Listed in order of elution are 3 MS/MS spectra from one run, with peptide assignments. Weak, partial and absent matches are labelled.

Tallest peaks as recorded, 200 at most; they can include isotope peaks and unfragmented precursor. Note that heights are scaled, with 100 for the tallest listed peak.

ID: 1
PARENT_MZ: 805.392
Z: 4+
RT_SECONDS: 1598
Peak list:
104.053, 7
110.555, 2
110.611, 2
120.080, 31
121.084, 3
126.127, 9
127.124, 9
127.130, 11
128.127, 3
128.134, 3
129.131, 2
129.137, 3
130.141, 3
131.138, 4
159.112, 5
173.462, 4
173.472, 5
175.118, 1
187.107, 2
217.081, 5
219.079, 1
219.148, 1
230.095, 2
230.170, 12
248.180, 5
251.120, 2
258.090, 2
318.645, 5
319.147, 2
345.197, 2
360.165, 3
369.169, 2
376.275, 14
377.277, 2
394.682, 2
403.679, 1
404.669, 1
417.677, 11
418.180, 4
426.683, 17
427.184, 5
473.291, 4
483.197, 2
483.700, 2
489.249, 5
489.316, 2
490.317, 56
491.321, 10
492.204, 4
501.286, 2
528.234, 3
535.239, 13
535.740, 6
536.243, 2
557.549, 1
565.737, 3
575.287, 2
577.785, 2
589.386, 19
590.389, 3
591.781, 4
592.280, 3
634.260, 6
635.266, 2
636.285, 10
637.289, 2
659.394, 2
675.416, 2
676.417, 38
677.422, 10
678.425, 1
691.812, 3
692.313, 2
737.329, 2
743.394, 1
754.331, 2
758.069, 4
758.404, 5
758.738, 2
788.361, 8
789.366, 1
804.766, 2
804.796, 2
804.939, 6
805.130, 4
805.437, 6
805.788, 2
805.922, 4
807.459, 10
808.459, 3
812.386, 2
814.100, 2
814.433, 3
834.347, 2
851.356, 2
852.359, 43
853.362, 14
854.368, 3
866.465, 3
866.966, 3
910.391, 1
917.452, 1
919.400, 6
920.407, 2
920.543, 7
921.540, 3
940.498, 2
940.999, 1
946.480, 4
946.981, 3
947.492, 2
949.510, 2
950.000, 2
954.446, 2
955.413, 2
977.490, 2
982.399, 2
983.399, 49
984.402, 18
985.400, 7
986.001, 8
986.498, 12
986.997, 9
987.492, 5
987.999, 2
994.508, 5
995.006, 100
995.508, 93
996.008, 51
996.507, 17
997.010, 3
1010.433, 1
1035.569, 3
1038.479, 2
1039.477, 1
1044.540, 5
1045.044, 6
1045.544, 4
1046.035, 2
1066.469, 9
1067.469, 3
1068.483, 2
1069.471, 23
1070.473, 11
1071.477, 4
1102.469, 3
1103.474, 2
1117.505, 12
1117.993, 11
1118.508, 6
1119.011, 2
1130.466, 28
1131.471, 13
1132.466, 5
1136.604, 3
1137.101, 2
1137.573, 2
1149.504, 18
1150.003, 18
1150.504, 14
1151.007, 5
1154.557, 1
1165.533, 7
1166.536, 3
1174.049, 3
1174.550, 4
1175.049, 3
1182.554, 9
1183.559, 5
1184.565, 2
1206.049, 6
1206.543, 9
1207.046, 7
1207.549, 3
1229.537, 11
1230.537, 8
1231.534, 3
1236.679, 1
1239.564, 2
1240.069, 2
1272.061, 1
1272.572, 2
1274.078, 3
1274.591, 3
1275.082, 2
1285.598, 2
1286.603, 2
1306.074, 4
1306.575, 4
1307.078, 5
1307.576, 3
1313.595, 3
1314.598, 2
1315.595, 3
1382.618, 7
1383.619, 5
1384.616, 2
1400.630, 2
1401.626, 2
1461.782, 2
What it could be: {"[TMT6plex]-DSGM[Oxidation]TDMFVPC[Carbamidomethyl]GGRPESIDLMSVNK[TMT6plex] picked at isotope +1": "very strong, 99%"}
Organism: Chaetomium thermophilum
Annotated peaks: 104.05 = immonium M; 120.08 = immonium F; 121.08 = immonium F isotope; 126.13 = reporter ion; 127.12 = reporter ion; 127.13 = reporter ion; 128.13 = reporter ion; 128.13 = reporter ion; 129.13 = reporter ion; 129.14 = reporter ion; 130.14 = reporter ion; 131.14 = reporter ion; 159.11 = int SV-CO; 187.11 = int SV; 217.08 = int TD; 219.08 = int MS; 230.10 = int PC[Carbamidomethyl]-CO; 230.17 = cleaved tag; 258.09 = int PC[Carbamidomethyl]; 345.20 = b1; 376.28 = y1; 377.28 = y1 isotope; 473.29 = y2-NH3; 489.25 = b3; 490.32 = y2; 491.32 = y2 isotope; 528.23 = int PC[Carbamidomethyl]GGR; 589.39 = y3; 590.39 = y3 isotope; 636.29 = b4; 637.29 = b4 isotope; 659.39 = y4-NH3; 676.42 = y4; 677.42 = y4 isotope; 678.43 = y4 2nd isotope; 737.33 = b5; 788.36 = b6-CH4SO; 789.37 = b6-CH4SO isotope; 807.46 = y5; 808.46 = y5 isotope; 834.35 = b6-H2O; 852.36 = b6; 853.36 = b6 isotope; 854.37 = b6 2nd isotope; 866.47 = y14(2+); 866.97 = y14(2+) isotope; 919.40 = b7-CH4SO; 920.41 = b7-CH4SO isotope; 920.54 = y6; 921.54 = y6 isotope; 946.48 = y15(2+); 946.98 = y15(2+) isotope; 983.40 = b7; 984.40 = b7 isotope; 985.40 = b7 2nd isotope; 986.00 = y16-H2O(2+); 986.50 = y16-NH3(2+); 987.00 = y16-NH3(2+) isotope; 987.49 = y16-NH3(2+) 2nd isotope; 988.00 = y16-NH3(2+) 3rd isotope; 995.01 = y16(2+); 995.51 = y16(2+) isotope; 996.01 = y16(2+) 2nd isotope; 996.51 = y16(2+) 3rd isotope; 1035.57 = y7; 1044.54 = y17(2+); 1045.04 = y17(2+) isotope; 1045.54 = y17(2+) 2nd isotope; 1066.47 = b8-CH4SO; 1067.47 = b8-CH4SO isotope; 1102.47 = a8; 1103.47 = a8 isotope; 1130.47 = b8; 1131.47 = b8 isotope; 1132.47 = b8 2nd isotope; 1149.50 = b19(2+); 1150.00 = b19(2+) isotope; 1150.50 = b19(2+) 2nd isotope; 1151.01 = b19(2+) 3rd isotope; 1165.53 = b9-CH4SO; 1166.54 = b9-CH4SO isotope; 1206.05 = b20(2+); 1206.54 = b20(2+) isotope; 1207.05 = b20(2+) 2nd isotope; 1207.55 = b20(2+) 3rd isotope; 1229.54 = b9; 1230.54 = b9 isotope; 1231.53 = b9 2nd isotope; 1306.07 = b22-H2O(2+); 1306.58 = b22-H2O(2+) isotope; 1307.08 = b22-H2O(2+) 2nd isotope; 1307.58 = b22-H2O(2+) 3rd isotope; 1461.78 = y11

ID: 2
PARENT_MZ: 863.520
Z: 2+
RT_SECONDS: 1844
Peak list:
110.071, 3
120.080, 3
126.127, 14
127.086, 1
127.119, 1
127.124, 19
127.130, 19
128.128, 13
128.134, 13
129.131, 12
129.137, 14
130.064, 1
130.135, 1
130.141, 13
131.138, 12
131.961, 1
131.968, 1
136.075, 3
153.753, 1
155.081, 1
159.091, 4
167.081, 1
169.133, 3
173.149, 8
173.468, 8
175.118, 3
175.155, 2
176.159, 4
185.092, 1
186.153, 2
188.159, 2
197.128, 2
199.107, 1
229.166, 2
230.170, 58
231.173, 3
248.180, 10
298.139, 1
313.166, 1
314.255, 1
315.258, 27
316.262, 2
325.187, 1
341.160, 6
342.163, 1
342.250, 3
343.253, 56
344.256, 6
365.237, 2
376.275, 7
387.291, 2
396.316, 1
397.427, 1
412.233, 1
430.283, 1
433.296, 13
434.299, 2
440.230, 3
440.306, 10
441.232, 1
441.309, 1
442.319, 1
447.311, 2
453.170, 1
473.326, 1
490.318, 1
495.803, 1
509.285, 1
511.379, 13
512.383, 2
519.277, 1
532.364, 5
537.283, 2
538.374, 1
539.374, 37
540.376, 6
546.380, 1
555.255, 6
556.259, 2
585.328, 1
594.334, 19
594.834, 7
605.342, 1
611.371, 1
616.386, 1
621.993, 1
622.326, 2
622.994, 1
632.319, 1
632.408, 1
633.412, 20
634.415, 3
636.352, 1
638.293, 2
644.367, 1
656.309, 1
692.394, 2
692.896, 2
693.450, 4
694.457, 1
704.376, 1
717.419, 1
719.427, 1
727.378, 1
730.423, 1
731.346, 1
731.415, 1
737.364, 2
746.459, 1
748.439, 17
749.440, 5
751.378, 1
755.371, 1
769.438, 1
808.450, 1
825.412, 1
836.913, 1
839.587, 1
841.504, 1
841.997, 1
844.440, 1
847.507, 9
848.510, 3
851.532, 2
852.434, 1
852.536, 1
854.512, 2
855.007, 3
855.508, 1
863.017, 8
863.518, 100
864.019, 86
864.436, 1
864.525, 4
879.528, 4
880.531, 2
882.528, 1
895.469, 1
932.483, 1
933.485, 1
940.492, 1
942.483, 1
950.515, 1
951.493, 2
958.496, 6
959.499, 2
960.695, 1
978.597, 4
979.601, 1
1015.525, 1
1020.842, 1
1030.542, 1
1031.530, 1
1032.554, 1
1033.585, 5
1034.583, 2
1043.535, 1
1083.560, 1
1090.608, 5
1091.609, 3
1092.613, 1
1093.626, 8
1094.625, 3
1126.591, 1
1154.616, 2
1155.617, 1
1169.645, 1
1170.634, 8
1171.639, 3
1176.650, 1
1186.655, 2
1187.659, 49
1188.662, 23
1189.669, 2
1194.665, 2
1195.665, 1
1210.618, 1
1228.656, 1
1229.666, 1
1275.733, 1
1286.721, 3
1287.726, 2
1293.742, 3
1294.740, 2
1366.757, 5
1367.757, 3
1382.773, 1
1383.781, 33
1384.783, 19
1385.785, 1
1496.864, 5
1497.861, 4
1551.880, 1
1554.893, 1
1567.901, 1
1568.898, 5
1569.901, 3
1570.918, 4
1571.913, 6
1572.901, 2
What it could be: no reliable match

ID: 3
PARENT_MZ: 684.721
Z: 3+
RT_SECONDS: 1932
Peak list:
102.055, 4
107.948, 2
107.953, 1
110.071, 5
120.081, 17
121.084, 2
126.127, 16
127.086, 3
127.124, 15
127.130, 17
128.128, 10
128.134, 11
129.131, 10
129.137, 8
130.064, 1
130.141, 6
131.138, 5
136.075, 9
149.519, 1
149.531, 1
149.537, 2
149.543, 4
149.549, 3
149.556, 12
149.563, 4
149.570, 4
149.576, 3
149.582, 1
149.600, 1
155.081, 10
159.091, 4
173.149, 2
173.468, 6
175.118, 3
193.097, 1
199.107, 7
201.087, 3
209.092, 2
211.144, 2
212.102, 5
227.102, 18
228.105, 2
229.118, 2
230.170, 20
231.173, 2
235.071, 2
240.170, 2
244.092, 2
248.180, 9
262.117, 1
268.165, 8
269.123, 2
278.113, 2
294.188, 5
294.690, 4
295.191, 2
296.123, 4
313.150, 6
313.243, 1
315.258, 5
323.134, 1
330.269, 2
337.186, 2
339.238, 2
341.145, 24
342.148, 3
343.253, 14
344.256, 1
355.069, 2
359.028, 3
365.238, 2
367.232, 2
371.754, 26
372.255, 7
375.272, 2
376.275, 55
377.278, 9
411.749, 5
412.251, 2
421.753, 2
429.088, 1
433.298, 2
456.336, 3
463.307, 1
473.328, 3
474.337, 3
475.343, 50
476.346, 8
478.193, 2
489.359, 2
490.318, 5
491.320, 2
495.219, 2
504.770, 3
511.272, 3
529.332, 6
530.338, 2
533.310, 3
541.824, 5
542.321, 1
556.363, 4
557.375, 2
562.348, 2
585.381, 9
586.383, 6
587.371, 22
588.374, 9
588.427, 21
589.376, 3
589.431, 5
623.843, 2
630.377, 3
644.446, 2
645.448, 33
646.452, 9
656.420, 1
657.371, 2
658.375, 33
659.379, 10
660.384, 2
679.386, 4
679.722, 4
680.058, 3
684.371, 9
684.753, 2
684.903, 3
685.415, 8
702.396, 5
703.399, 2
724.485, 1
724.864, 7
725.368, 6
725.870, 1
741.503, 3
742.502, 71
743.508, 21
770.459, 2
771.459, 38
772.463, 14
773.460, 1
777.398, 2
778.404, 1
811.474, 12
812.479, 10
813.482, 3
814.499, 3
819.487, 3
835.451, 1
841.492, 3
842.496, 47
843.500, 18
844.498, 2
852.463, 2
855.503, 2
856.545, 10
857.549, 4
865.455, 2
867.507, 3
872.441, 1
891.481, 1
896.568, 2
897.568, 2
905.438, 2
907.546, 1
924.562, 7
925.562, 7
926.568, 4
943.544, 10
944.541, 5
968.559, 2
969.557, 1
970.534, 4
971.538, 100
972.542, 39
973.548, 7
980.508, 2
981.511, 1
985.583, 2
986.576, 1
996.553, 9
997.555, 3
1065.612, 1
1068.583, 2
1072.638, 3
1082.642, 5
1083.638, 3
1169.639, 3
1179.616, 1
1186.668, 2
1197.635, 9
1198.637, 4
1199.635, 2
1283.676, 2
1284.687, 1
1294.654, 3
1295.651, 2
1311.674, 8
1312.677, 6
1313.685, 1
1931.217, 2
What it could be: {"[TMT6plex]-LIEPELFGGYDPNK[TMT6plex] picked at isotope +2": "strong, 90%"}
Organism: Chaetomium thermophilum
Annotated peaks: 102.06 = immonium E; 120.08 = immonium F; 121.08 = immonium F isotope; 126.13 = reporter ion; 127.12 = reporter ion; 127.13 = reporter ion; 128.13 = reporter ion; 128.13 = reporter ion; 129.13 = reporter ion; 129.14 = reporter ion; 130.14 = reporter ion; 131.14 = reporter ion; 136.08 = immonium Y; 230.17 = cleaved tag; 231.17 = cleaved tag isotope; 294.19 = y3(2+); 294.69 = y3(2+) isotope; 295.19 = y3(2+) 2nd isotope; 315.26 = a1; 343.25 = b1; 344.26 = b1 isotope; 376.28 = y1; 377.28 = y1 isotope; 456.34 = b2; 490.32 = y2; 491.32 = y2 isotope; 585.38 = b3; 586.38 = b3 isotope; 587.37 = y3; 588.37 = y3 isotope; 589.38 = y3 2nd isotope; 702.40 = y4; 703.40 = y4 isotope; 724.86 = y11-NH3(2+); 725.37 = y11-NH3(2+) isotope; 725.87 = y11-NH3(2+) 2nd isotope; 811.47 = b5; 812.48 = b5 isotope; 813.48 = b5 2nd isotope; 865.46 = y5; 896.57 = a6; 897.57 = a6 isotope; 924.56 = b6; 925.56 = b6 isotope; 926.57 = b6 2nd isotope

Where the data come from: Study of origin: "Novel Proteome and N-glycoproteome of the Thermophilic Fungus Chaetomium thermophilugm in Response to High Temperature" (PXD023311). Organism of origin: Thermochaetoides thermophila. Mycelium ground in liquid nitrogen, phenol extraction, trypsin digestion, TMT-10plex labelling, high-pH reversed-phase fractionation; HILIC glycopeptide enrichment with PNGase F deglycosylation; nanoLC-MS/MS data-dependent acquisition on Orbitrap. Recorded for this sample: strain: CGMCC 3.17990; material: mycelium; medium: CCM medium; time: 3 days growth; temperature: 30, 50 and 55 °C mixed in one TMT set; fraction: 18. Digestion protease: trypsin. Fragmentation was carried out by HCD, with Q Exactive Plus as the instrument.